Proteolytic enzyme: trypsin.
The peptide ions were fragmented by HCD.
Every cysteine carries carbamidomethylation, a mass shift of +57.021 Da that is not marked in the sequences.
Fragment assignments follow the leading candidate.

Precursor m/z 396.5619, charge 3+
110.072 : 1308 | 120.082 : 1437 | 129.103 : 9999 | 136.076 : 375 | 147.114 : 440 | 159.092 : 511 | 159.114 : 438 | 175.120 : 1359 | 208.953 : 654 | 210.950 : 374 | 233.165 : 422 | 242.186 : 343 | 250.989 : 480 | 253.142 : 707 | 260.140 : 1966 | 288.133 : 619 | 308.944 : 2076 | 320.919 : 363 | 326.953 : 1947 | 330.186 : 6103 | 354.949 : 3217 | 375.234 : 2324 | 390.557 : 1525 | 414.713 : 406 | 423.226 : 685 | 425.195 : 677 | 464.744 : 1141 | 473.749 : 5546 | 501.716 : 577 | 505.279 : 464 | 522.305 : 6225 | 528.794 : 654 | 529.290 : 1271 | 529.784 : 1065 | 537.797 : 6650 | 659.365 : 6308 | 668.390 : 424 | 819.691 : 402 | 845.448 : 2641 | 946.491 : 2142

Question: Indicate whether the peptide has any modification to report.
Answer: Modifications to report: none.

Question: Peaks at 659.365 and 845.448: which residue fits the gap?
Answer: The spacing of 186.083 matches tryptophan (W), whose residue mass is 186.079.

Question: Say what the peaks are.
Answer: 175.120 [y1 +R] | 375.234 [y3 +SI] | 522.305 [y4 +F] | 659.365 [y5 +H] | 330.186 [y5^2+] | 845.448 [y6 +W] | 423.226 [y6^2+] | 946.491 [y7 +T] | 473.749 [y7^2+] | 537.797 [y8^2+ +K] | 242.186 [b2 +IK] | 505.279 [y4-NH3] | 253.142 [y4-NH3^2+] | 414.713 [y6-NH3^2+] | 464.744 [y7-H2O^2+] | 528.794 [y8-H2O^2+] | 390.557 [prec-H2O^3+] | 260.140 [int TW-CO] | 288.133 [int TW] | 425.195 [int TWH] | 110.072 [immonium H] | 120.082 [immonium F] | 159.092 [immonium W]

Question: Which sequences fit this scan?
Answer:
1. IKTWHFSIR, 0.99